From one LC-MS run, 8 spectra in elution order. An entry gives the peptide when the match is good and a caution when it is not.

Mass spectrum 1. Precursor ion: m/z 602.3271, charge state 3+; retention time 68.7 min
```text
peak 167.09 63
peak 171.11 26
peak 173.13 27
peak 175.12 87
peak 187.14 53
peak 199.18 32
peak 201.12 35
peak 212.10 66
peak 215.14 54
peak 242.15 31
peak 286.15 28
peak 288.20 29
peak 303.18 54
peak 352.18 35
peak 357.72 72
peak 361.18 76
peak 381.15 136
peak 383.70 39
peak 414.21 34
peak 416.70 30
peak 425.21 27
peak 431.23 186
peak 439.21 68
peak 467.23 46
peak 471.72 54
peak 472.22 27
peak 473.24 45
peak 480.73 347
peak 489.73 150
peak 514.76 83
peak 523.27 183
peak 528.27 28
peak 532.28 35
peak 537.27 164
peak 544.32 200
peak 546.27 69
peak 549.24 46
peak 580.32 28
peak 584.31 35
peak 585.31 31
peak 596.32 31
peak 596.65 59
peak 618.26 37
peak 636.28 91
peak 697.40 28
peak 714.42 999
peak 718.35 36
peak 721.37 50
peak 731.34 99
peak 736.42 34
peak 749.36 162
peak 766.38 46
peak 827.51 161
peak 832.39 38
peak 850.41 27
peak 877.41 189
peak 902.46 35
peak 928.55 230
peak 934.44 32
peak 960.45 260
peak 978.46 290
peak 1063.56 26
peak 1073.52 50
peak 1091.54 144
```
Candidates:
1) GEH[+57.0215]PASLQTLLGIQQR [low]
2) [+57.0215]-GEHPASLQTLLGIQQR [very low]
3) GE[+57.0215]HPASLQTLLGIQQR [very low]
Same sequence; the site is what is uncertain.
Annotation (best match): y6 at 714.42 | b9-H2O²⁺ at 480.73 | b9 at 978.46 | b9-H2O at 960.45 | y8 at 928.55 | y4 at 544.32 | b8 at 877.41 | y3 at 431.23 | b10-H2O²⁺ at 537.27 | b7 at 749.36 | y7 at 827.51 | b9²⁺ at 489.73 | b10 at 1091.54 | b3 at 381.15 | b7-H2O at 731.34 | b6 at 636.28 | y1 at 175.12 | y6²⁺ at 357.72 | b10²⁺ at 546.27 | b8²⁺ at 439.21 | parent-NH3³⁺ at 596.65 | int(TL) at 215.14 | y2 at 303.18 | int(TL-CO) at 187.14 | b5 at 549.24 | b6-H2O at 618.26 | y5-NH3 at 584.31 | int(SL) at 201.12 | y3-NH3 at 414.21 | int(LQ) at 242.15 | parent-H2O³⁺ at 596.32 | y2-NH3 at 286.15 | y6-NH3 at 697.40 | int(SL-CO) at 173.13 | int(LG) at 171.11 | a10 at 1063.56

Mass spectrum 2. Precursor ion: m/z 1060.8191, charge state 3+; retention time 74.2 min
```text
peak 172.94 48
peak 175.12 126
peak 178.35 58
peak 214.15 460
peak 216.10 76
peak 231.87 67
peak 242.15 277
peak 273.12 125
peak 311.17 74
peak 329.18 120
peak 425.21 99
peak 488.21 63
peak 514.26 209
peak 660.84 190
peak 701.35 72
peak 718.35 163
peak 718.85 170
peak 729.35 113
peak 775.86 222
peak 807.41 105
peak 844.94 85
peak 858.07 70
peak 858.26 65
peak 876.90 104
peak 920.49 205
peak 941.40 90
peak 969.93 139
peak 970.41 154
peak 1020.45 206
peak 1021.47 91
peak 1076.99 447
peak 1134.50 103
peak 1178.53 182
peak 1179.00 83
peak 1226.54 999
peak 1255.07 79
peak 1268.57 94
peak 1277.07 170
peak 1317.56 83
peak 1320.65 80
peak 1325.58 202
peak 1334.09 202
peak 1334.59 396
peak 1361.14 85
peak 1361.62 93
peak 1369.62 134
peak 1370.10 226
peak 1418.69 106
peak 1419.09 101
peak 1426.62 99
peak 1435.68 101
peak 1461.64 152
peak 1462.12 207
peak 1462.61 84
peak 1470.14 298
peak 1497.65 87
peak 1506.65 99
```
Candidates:
1) [+57.0215]-LASNANTPSDITGESDDDREDIFAAANSAR [medium]
Annotation: y23²⁺ at 1226.54 | a2 at 214.15 | y20²⁺ at 1076.99 | y25²⁺ isotope at 1334.59 | y28²⁺ at 1470.14 | b2 at 242.15 | y14²⁺ at 775.86 | b5 at 514.26 | y19²⁺ at 1020.45 | y9 at 920.49 | y25²⁺ at 1334.09 | y25-NH3²⁺ at 1325.58 | y12²⁺ at 660.84 | y13²⁺ isotope at 718.85 | y24²⁺ at 1277.07 | y13²⁺ at 718.35 | y28-NH3²⁺ at 1461.64 | y18²⁺ at 969.93 | y26²⁺ at 1369.62 | y1 at 175.12 | int(ASN) at 273.12 | b3 at 329.18 | b7 at 729.35 | y8 at 807.41 | y16²⁺ at 876.90 | y21²⁺ at 1134.50 | y13 at 1435.68 | b4-H2O at 425.21 | y27²⁺ at 1426.62 | y24-NH3²⁺ at 1268.57 | b22-NH3²⁺ at 1179.00 | y12 at 1320.65 | int(NT) at 216.10 | b3-H2O at 311.17

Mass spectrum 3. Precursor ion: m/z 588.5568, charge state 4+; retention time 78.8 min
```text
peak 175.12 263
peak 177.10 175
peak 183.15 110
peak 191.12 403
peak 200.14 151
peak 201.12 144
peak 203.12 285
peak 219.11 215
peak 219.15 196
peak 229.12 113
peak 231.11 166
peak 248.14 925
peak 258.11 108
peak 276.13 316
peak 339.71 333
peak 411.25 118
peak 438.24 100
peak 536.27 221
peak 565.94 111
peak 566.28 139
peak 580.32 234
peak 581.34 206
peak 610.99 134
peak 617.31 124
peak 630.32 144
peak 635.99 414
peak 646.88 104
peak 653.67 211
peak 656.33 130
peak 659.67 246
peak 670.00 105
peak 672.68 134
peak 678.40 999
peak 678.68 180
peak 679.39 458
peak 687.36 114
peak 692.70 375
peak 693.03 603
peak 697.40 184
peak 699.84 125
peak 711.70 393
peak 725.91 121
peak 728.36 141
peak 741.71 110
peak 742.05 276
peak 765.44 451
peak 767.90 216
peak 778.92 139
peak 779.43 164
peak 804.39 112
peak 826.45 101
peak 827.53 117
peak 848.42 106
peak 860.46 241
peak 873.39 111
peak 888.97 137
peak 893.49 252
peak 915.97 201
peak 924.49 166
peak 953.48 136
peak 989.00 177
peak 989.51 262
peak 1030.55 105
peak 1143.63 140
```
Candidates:
1) [+57.0215]-AFVEQYYHILHQSPGLVHR [low]
2) AFVE[+57.0215]QYYHILHQSPGLVHR [very low]
Same sequence; the site is what is uncertain.
Annotation (best match): y6 at 678.40 | a2 at 248.14 | y17³⁺ isotope at 693.03 | y7 at 765.44 | y17³⁺ at 692.70 | y6²⁺ at 339.71 | b2 at 276.13 | y1 at 175.12 | y16²⁺ isotope at 989.51 | y8 at 893.49 | y16³⁺ at 659.67 | y14²⁺ at 860.46 | y5 at 581.34 | y15-NH3²⁺ at 915.97 | y12²⁺ at 697.40 | y16²⁺ at 989.00 | y15²⁺ at 924.49 | y13²⁺ isotope at 779.43 | int(VE-CO) at 201.12 | y10 at 1143.63 | y13²⁺ at 778.92 | y3 at 411.25 | int(VE) at 229.12 | y18³⁺ at 741.71 | int(EQ) at 258.11 | y9 at 1030.55 | y8-H2O²⁺ at 438.24

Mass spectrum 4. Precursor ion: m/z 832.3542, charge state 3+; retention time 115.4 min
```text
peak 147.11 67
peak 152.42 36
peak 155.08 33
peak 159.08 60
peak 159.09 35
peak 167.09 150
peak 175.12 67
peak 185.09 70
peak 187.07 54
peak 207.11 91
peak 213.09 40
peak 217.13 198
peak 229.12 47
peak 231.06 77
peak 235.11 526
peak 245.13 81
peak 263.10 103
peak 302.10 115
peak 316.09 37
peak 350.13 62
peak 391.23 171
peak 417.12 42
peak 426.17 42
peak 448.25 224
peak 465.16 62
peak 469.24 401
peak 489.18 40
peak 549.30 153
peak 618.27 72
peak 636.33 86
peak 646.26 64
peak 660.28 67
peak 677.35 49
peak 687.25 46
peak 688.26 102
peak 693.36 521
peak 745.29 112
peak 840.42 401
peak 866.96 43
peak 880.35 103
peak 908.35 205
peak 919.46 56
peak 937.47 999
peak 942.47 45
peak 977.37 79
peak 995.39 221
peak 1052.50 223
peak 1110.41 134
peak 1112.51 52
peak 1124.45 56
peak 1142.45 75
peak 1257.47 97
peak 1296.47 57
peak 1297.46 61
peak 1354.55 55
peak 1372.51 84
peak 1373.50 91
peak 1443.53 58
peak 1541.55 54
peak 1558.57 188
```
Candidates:
1) DFSGSH[+57.0215]GYSFDDADPFGSTGPFK [medium]
Annotation: y9 at 937.47 | a2 at 235.11 | y7 at 693.36 | y9²⁺ at 469.24 | y8 at 840.42 | y4 at 448.25 | y10 at 1052.50 | b9 at 995.39 | b8 at 908.35 | int(PF-CO) at 217.13 | b14 at 1558.57 | y3 at 391.23 | y5 at 549.30 | int(DDA) at 302.10 | b7 at 745.29 | b2 at 263.10 | a8 at 880.35 | b6 at 688.26 | b11 at 1257.47 | b12 isotope at 1373.50 | y6 at 636.33 | b12 at 1372.51 | int(PF) at 245.13 | b9-H2O at 977.37 | int(DD) at 231.06 | b10 at 1142.45 | int(DP-CO) at 185.09 | y1 at 147.11 | int(SFDD) at 465.16 | b3 at 350.13 | int(TG) at 159.08 | b13 at 1443.53 | y9-H2O at 919.46 | b10-H2O at 1124.45 | int(DA) at 187.07 | int(DDAD) at 417.12 | int(SGSH[+57.0215]) at 426.17 | int(DP) at 213.09 | b9-H2O²⁺ at 489.18 | int(GP) at 155.08

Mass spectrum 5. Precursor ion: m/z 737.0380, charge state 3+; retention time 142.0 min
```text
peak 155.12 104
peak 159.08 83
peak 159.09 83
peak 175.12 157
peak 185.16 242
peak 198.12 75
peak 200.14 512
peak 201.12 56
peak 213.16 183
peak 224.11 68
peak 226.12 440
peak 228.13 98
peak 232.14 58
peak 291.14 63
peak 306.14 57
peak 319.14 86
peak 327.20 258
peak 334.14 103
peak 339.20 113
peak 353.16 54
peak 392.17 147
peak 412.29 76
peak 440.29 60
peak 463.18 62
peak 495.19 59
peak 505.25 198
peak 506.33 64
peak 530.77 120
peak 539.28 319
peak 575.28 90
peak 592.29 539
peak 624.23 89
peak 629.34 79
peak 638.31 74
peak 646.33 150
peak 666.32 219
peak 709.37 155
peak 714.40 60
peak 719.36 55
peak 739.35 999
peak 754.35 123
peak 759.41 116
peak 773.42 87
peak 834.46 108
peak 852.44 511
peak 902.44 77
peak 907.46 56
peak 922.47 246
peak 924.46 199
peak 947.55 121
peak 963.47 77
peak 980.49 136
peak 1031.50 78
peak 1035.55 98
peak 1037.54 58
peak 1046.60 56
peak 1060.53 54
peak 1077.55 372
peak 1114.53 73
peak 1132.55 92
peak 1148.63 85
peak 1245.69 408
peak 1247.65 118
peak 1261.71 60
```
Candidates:
1) VLNIFE[+57.0215]EETPQIFSLC[+57.0215]GR [low]
2) VLNIFEEE[+57.0215]TPQIFSLC[+57.0215]GR [very low]
3) VLNIFEE[+57.0215]ETPQIFSLC[+57.0215]GR [very low]
Same sequence; the site is what is uncertain.
Annotation (best match): y6 at 739.35 | y5 at 592.29 | int(LN-CO) at 200.14 | y7 at 852.44 | int(PQ) at 226.12 | y9 at 1077.55 | y9²⁺ at 539.28 | b3 at 327.20 | a2 at 185.16 | y16³⁺ at 666.32 | y4 at 505.25 | b2 at 213.16 | y1 at 175.12 | y3 at 392.17 | y8 at 980.49 | y9-NH3²⁺ at 530.77 | int(PQI) at 339.20 | int(FE[+57.0215]) at 334.14 | int(LN) at 228.13 | b9 at 1132.55 | b6 at 773.42 | b8 at 1031.50 | y8-NH3 at 963.47 | a4 at 412.29 | int(PQ-CO) at 198.12 | b9-H2O at 1114.53 | int(FE[+57.0215]E) at 463.18 | b4 at 440.29 | y2 at 232.14 | int(FE[+57.0215]-CO) at 306.14 | int(SL) at 201.12 | y9-NH3 at 1060.53

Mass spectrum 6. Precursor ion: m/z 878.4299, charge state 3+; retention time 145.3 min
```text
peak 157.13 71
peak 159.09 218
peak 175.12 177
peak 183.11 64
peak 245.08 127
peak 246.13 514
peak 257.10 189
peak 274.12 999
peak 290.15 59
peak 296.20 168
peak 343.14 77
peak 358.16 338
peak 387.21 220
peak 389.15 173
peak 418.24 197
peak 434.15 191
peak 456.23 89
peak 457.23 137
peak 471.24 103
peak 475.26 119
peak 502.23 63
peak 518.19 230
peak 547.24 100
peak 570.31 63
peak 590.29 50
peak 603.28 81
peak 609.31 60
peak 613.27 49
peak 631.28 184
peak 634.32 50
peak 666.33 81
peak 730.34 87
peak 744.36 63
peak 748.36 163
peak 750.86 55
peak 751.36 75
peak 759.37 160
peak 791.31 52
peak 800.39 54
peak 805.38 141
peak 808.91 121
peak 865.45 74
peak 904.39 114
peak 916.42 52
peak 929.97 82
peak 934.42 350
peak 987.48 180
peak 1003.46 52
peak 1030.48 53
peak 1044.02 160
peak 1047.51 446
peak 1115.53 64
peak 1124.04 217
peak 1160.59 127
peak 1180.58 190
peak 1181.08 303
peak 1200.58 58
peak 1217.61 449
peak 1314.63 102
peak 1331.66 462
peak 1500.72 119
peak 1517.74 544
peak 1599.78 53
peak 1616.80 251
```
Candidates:
1) IC[+57.0215]LC[+57.0215]LDEIVWNGLLE[+57.0215]NTDKDR [low]
2) IC[+57.0215]LC[+57.0215]LDEIVWNGLLENTD[+57.0215]KDR [very low]
Same sequence; the site is what is uncertain.
Annotation (best match): b2 at 274.12 | y12 at 1517.74 | a2 at 246.13 | y11 at 1331.66 | y10 at 1217.61 | y8 at 1047.51 | y7 at 934.42 | int(LDE) at 358.16 | y19²⁺ isotope at 1181.08 | y13 at 1616.80 | int(C[+57.0215]LDE) at 518.19 | b3 at 387.21 | imm(W) at 159.09 | y18²⁺ at 1124.04 | y3 at 418.24 | int(C[+57.0215]LC[+57.0215]) at 434.15 | y19²⁺ at 1180.58 | y16²⁺ at 987.48 | y1 at 175.12 | int(C[+57.0215]LD) at 389.15 | y6 at 748.36 | y12²⁺ at 759.37 | y17²⁺ at 1044.02 | int(DEIV) at 457.23 | int(DE) at 245.08 | y9 at 1160.59 | y13²⁺ at 808.91 | y12-NH3 at 1500.72 | b7 at 904.39 | int(LDEI) at 471.24 | y11-NH3 at 1314.63 | b4 at 547.24 | y6-H2O at 730.34 | y15²⁺ at 929.97 | y11²⁺ at 666.33 | y12-NH3²⁺ isotope at 751.36 | y14²⁺ at 865.45 | y18-NH3²⁺ at 1115.53 | int(LC[+57.0215]LD) at 502.23 | y10²⁺ at 609.31 | y2 at 290.15 | y10-NH3 at 1200.58 | y12-NH3²⁺ at 750.86 | y13-NH3²⁺ at 800.39 | y8-NH3 at 1030.48 | y13-NH3 at 1599.78 | y7-H2O at 916.42 | y5 at 634.32

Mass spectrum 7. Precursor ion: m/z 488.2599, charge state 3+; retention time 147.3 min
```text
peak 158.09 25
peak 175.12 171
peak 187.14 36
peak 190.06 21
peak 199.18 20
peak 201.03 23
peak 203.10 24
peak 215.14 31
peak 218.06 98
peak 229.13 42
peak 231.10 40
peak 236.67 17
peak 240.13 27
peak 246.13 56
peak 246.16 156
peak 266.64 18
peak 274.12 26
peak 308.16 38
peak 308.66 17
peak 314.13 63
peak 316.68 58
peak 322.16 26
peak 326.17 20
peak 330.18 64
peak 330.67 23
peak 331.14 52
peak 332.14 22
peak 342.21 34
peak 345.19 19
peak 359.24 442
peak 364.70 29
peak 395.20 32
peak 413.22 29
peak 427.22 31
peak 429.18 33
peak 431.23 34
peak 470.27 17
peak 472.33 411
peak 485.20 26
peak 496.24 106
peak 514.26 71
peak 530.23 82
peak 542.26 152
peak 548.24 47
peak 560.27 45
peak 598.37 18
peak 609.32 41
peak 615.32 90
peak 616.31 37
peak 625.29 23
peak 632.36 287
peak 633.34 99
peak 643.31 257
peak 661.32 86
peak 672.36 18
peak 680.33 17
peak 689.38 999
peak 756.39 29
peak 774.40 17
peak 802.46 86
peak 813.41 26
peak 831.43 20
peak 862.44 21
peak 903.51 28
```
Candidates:
1) FSIT[-18.0106]ETLGC[+57.0215]ILAR [low]
2) FS[-18.0106]ITETLGC[+57.0215]ILAR [very low]
3) FSITE[-18.0106]TLGC[+57.0215]ILAR [very low]
Same sequence; the site is what is uncertain.
Annotation (best match): y6 at 689.38 | y3 at 359.24 | y4 at 472.33 | y5 at 632.36 | b6-H2O at 643.31 | y1 at 175.12 | y2 at 246.16 | b5-H2O at 542.26 | int(GC[+57.0215]) at 218.06 | y7 at 802.46 | b6 at 661.32 | b3-H2O at 330.18 | int(T[-18.0106]ET) at 314.13 | y5²⁺ at 316.68 | int(C[+57.0215]I-CO) at 246.13 | int(LGC[+57.0215]) at 331.14 | b5 at 560.27 | y2-NH3 at 229.13 | int(ET) at 231.10 | int(IT[-18.0106]E-H2O) at 308.16 | int(TL-CO) at 187.14 | y3-NH3 at 342.21 | b4 at 431.23 | int(TL) at 215.14 | int(IT[-18.0106]ET) at 427.22 | b7-H2O at 756.39 | b4-H2O at 413.22 | y8 at 903.51 | b8-H2O at 813.41 | int(C[+57.0215]I) at 274.12 | y1-NH3 at 158.09 | int(ET-CO) at 203.10 | int(GC[+57.0215]-CO) at 190.06 | int(IT[-18.0106]E) at 326.17 | b8 at 831.43 | y6²⁺ at 345.19 | y4²⁺ at 236.67

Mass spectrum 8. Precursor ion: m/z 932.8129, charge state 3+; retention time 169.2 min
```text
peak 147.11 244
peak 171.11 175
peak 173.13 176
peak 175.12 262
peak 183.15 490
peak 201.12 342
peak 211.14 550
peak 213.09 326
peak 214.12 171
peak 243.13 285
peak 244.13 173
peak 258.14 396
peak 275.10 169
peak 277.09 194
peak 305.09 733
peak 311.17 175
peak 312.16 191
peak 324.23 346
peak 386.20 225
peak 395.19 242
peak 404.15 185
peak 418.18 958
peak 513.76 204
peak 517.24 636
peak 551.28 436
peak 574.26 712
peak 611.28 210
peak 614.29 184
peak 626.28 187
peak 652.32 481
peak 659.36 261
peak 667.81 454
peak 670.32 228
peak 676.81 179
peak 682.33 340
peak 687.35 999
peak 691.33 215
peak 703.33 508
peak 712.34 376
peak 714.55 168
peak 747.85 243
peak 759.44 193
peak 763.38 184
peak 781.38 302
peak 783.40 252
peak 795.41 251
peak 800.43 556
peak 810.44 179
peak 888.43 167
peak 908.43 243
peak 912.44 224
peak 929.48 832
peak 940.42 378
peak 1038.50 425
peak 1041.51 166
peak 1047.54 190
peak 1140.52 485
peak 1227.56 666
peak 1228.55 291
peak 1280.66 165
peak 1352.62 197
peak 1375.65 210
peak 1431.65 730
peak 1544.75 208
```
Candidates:
1) [+57.0215]-SC[+57.0215]LVGLLEPLLIGFSTMQQTFEQK [fairly high]
Annotation: b6 at 687.35 | b3 at 418.18 | b8 at 929.48 | b2 at 305.09 | y12 at 1431.65 | b5 at 574.26 | y10 at 1227.56 | b4 at 517.24 | b7 at 800.43 | int(PL) at 211.14 | int(PL-CO) at 183.15 | y9 at 1140.52 | y5 at 652.32 | y4 at 551.28 | y2-NH3 at 258.14 | int(PLL) at 324.23 | int(LE) at 243.13 | y1 at 147.11 | y3-H2O at 386.20 | y13 at 1544.75 | a2 at 277.09 | y10²⁺ at 614.29 | int(GL) at 171.11

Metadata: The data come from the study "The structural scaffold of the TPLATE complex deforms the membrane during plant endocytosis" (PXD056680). Sampled organism(s): Arabidopsis thaliana. Proteins were cut into peptides with trypsin.